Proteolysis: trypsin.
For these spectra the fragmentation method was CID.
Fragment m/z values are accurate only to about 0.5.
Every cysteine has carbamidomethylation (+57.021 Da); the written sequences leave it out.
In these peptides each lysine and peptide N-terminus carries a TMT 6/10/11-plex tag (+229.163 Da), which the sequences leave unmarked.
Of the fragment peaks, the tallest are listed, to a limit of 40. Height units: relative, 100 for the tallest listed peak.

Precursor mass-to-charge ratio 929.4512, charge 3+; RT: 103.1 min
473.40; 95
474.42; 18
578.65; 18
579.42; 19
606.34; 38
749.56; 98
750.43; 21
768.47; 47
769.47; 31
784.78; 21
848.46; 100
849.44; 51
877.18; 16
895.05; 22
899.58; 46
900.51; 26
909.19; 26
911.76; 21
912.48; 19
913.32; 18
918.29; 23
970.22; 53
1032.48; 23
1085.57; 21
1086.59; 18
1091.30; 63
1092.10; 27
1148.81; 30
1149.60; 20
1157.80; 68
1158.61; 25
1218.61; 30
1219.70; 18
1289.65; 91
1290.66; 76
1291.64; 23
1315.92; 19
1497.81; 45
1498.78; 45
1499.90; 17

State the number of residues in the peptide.
It contains 23 residues.

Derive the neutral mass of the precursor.
2785.332 Da = 3 × (m/z − 1.00728).

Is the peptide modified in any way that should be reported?
Negative.

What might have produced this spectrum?
GFGDGGGAPSWAPEDAWMGTHPK
Confidence in the match: 99%
Could also be: none close

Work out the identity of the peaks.
b8	848.46
y11(2+)	749.56
y2	473.40
b12	1289.65
b12 M+1	1290.66
b21(2+)	1157.80
y19(2+)	1091.30
y15(2+)	970.22
b8 M+1	849.44
y5	768.47
y6	899.58
y11 M+1	1498.78
y11	1497.81
b4	606.34
b11	1218.61
y20(2+) or b21-H2O(2+)	1148.81
y6 M+1	900.51
b10	1032.48
y12(2+)	784.78
y7	1085.57
y14-H2O(2+)	912.48
b11 M+1	1219.70
y7 M+1	1086.59
y2 M+1	474.42